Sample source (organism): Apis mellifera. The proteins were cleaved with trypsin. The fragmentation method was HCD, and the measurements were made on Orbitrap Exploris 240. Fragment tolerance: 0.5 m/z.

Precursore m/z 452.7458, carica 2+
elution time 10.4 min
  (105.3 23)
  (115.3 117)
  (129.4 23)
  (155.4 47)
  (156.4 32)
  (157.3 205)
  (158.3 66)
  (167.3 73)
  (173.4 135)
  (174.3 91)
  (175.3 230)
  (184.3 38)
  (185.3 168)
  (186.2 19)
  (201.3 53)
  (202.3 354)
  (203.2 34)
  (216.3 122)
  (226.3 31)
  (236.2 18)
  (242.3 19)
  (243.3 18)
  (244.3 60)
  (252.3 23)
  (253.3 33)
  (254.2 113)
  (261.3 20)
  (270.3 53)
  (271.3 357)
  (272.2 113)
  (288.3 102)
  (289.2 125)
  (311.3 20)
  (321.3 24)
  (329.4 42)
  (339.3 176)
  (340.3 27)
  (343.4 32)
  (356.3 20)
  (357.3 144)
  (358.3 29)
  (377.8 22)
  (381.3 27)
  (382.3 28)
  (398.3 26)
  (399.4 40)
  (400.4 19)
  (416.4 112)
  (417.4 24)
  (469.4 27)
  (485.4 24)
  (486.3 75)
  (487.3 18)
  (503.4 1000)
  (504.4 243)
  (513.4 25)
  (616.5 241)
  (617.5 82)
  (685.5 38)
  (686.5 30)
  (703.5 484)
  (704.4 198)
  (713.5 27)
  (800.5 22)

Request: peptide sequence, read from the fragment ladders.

The precursor, m/z 452.7458 with charge state 2+, has neutral mass 903.477 Da.

y ladder from the C-terminus, baseline water + proton = 19.018:
y1 175.3: +156.3 = R
y2 288.3: +113.0 = L/I
y3 416.4: +128.1 = K/Q
y4 503.4: +87.0 = S
y5 616.5: +113.1 = L/I
y6 703.5: +87.0 = S
MH+ - last y ion: 201.0 = tentatively N + S, order unknown

b ions: N-terminus first, starting mass one proton (1.007):
b2 202.3: +201.3 = tentatively N + S, order unknown
b3 289.2: +86.9 = S

So far the sequence reads [201.3 Da]SLS(K/Q)LR, with masses in place of the unread parts. Mass does not tell L from I, so L stands for either.

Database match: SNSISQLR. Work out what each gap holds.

- SN: calculated 201.075, observed 201.3
Peptide mass: 903.477 Da (calculated).

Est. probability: 0.99
What each peak is:
503.4 y4
703.5 y6
271.3 b3-H2O or y2-NH3
202.3 b2
504.4 y4 iso1
616.5 y5
175.3 y1
704.4 y6 iso1
185.3 b2-NH3
289.2 b3
416.4 y3
288.3 y2
486.3 y4-NH3
270.3 y2-H2O
399.4 y3-NH3
685.5 y6-H2O
184.3 b2-H2O
713.5 b7-NH3
398.3 y3-H2O
417.4 y3 iso1
485.4 y4-H2O
252.3 y4(2+)
800.5 y7-NH3
261.3 a3
487.3 y4-NH3 iso1